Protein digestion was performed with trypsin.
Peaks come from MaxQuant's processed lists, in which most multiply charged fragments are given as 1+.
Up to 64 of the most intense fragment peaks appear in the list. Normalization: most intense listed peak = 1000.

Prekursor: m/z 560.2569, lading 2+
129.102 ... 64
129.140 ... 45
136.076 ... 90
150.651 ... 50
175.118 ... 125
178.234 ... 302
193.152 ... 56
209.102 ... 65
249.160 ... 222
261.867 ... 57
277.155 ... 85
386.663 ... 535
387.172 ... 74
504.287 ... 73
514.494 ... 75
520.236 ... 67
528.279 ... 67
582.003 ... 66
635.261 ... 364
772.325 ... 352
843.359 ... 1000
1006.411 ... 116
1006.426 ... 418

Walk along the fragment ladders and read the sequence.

Precursor record: m/z 560.2569 | charge 2+ | neutral mass 1118.499 Da.

Start at 19.018 (water plus a proton) and follow the y series from the C-terminus:
y1 175.118: +156.100 = R
y(n) 520.236: +345.118 = a stretch that the mass alone does not identify
y(n) 635.261: +115.025 = D
y(n) 772.325: +137.064 = H
y(n) 843.359: +71.034 = A
y(n) 1006.426: +163.067 = Y
The whole peptide (MH+) lies 113.08 above the last y ion, matching L/I

Partial sequence: LYAHD[345.118 Da]R. L stands for leucine or isoleucine, which have the same mass.

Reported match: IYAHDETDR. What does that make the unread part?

345.118: ETD, 345.117 by calculation
Calculated mass 1118.499 Da; observed 1118.499 Da.

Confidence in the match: 0.99
Peak assignments:
m/z 136.08: imm. Y
m/z 175.12: y1
m/z 209.10: int AH
m/z 249.16: a2
m/z 277.16: b2
m/z 386.66: y6++
m/z 520.24: y4
m/z 635.26: y5
m/z 772.33: y6
m/z 843.36: y7
m/z 1006.43: y8